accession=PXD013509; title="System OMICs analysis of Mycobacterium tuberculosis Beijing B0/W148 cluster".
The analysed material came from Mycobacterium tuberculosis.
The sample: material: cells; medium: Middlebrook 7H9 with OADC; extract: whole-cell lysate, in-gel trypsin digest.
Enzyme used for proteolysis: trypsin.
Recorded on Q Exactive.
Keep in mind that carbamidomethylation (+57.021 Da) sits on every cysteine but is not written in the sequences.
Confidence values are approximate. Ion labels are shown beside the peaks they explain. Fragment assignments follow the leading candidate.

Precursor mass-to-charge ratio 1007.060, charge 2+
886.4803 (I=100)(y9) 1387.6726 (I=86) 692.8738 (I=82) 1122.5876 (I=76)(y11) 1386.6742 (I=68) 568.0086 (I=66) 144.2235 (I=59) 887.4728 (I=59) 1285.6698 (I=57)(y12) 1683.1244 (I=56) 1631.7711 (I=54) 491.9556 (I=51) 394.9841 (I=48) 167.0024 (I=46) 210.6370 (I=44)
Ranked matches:
#1 LLSSILTYHVIAGQASPSR | 60%
#2 none of these | 40%
Observed mass: 2012.105 Da